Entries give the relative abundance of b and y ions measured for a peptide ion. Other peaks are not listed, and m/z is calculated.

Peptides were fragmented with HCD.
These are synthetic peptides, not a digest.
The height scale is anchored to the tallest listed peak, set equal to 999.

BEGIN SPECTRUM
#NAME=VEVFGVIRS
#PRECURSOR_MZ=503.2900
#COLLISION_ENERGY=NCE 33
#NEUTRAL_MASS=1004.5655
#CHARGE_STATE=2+
229.118 = 989 b2, 262.151 = 30 y2, 328.187 = 120 b3, 339.700 = 30 y6++, 375.235 = 110 y3, 474.303 = 70 y4, 531.325 = 659 y5, 678.393 = 999 y6, 777.462 = 919 y7, 906.504 = 260 y8
END SPECTRUM

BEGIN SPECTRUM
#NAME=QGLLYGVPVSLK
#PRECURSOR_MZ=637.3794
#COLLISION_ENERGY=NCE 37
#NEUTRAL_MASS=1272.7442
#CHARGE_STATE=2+
147.113 = 140 y1, 186.087 = 280 b2, 260.197 = 90 y2, 299.171 = 509 b3, 347.229 = 360 y3, 412.255 = 30 b4, 446.297 = 40 y4, 488.297 = 10 y9++, 543.350 = 999 y5, 575.319 = 10 b5
642.419 = 50 y6, 699.440 = 260 y7, 862.503 = 210 y8, 975.587 = 60 y9, 1088.671 = 10 y10, 1145.693 = 10 y11
END SPECTRUM

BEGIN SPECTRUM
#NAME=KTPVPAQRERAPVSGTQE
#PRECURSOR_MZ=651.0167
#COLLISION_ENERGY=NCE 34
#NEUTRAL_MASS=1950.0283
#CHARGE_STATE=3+
148.060 = 50 y1, 230.150 = 80 b2, 276.119 = 10 y2, 717.341 = 10 y7, 763.390 = 210 y14++, 787.942 = 40 b15++, 812.924 = 30 y15++, 838.466 = 20 b16++, 861.450 = 999 y16++, 911.974 = 170 y17++
END SPECTRUM

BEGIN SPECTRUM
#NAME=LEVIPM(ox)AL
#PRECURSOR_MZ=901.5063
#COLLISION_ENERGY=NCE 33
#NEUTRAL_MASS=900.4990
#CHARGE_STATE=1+
243.134 = 410 b2, 342.202 = 280 b3, 350.174 = 130 y3, 447.227 = 999 y4, 455.286 = 10 b4, 560.311 = 40 y5
END SPECTRUM

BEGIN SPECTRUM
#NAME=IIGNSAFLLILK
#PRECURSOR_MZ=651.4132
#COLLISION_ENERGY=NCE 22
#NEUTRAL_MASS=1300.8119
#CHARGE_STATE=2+
147.113 = 40 y1, 227.175 = 509 b2, 260.197 = 70 y2, 284.197 = 60 b3, 373.281 = 50 y3, 398.240 = 60 b4, 409.281 = 20 y7++, 485.272 = 30 b5, 486.365 = 40 y4, 538.329 = 200 y10++
556.309 = 20 b6, 594.871 = 130 y11++, 599.449 = 30 y5, 746.517 = 80 y6, 816.461 = 20 b8, 817.555 = 100 y7, 904.587 = 110 y8, 929.545 = 30 b9, 1018.630 = 70 y9, 1042.630 = 30 b10
1075.651 = 999 y10, 1155.714 = 10 b11, 1188.735 = 60 y11
END SPECTRUM

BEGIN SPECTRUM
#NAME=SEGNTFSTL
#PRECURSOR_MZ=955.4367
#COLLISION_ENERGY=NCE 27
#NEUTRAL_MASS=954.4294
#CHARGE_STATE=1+
217.082 = 212 b2, 233.150 = 212 y2, 274.103 = 151 b3, 320.182 = 151 y3, 388.146 = 394 b4, 467.250 = 182 y4, 489.194 = 999 b5, 568.298 = 212 y5, 636.262 = 757 b6, 723.294 = 242 b7
END SPECTRUM

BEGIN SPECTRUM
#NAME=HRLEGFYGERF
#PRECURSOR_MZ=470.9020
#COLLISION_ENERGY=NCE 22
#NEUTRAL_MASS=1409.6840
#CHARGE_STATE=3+
147.587 = 30 b2++, 166.086 = 420 y1, 204.129 = 20 b3++, 254.629 = 20 y4++, 268.651 = 130 b4++, 297.161 = 100 b5++, 322.187 = 70 y2, 336.161 = 390 y5++, 370.696 = 500 b6++, 409.695 = 50 y6++
451.230 = 120 y3, 452.227 = 509 b7++, 480.738 = 70 b8++, 508.251 = 999 y4, 536.294 = 70 b4, 545.259 = 50 b9++, 559.269 = 30 y9++, 593.315 = 180 b5, 623.310 = 60 b10++, 637.320 = 90 y10++
671.315 = 639 y5, 740.384 = 549 b6, 818.383 = 30 y6, 875.405 = 70 y7
END SPECTRUM

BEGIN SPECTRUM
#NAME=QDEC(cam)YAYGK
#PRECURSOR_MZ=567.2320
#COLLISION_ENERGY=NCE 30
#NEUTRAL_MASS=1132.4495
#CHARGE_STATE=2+
147.113 = 280 y1, 204.134 = 999 y2, 244.093 = 110 b2, 367.198 = 839 y3, 373.135 = 200 b3, 381.168 = 100 y6++, 438.235 = 809 y4, 601.298 = 609 y5, 761.329 = 460 y6, 890.371 = 330 y7
987.351 = 20 b8, 1005.398 = 240 y8
END SPECTRUM

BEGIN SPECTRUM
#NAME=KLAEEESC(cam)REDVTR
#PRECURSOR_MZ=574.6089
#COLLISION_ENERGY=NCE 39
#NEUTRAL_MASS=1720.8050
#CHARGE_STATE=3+
175.119 = 417 y1, 242.186 = 66 b2, 276.167 = 88 y2, 313.223 = 22 b3, 375.235 = 527 y3, 388.206 = 22 y6++, 468.222 = 33 y7++, 490.262 = 88 y4, 511.738 = 165 y8++, 576.259 = 154 y9++
619.305 = 77 y5, 640.780 = 230 y10++, 674.296 = 22 b11++, 705.302 = 176 y11++, 740.820 = 999 y12++, 797.362 = 659 y13++
END SPECTRUM

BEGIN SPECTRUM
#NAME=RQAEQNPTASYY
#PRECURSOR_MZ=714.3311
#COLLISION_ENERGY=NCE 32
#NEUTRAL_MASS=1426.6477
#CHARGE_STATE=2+
182.081 = 150 y1, 285.167 = 20 b2, 345.145 = 320 y2, 356.204 = 40 b3, 364.178 = 90 b6++, 412.704 = 30 b7++, 432.177 = 30 y3, 463.228 = 110 b8++, 485.247 = 120 b4, 498.746 = 30 b9++
542.263 = 40 b10++, 613.305 = 230 b5, 701.314 = 60 y6, 727.348 = 999 b6, 925.449 = 210 b8, 996.486 = 340 b9, 1083.518 = 340 b10, 1246.581 = 40 b11
END SPECTRUM

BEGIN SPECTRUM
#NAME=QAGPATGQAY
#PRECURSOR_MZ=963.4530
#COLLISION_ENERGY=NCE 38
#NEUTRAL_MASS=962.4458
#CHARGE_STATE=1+
182.081 = 559 y1, 200.103 = 959 b2, 253.118 = 360 y2, 257.124 = 999 b3, 354.177 = 280 b4, 381.177 = 120 y3, 425.214 = 160 b5, 438.198 = 160 y4, 526.262 = 320 b6, 539.246 = 80 y5
583.283 = 280 b7, 707.336 = 200 y7, 711.342 = 80 b8, 764.357 = 160 y8, 782.379 = 80 b9
END SPECTRUM

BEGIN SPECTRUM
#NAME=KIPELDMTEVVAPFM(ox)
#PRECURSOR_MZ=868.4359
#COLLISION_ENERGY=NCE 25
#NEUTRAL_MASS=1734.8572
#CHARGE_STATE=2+
166.053 = 70 y1, 242.186 = 20 b2, 313.122 = 60 y2, 410.174 = 999 y3, 481.212 = 280 y4, 578.800 = 20 b10++, 580.280 = 30 y5, 628.334 = 10 b11++, 663.852 = 20 b12++, 712.379 = 10 b13++
1057.523 = 30 b9, 1156.592 = 70 b10, 1255.660 = 160 b11, 1326.697 = 440 b12, 1494.685 = 10 y13, 1570.819 = 10 b14
END SPECTRUM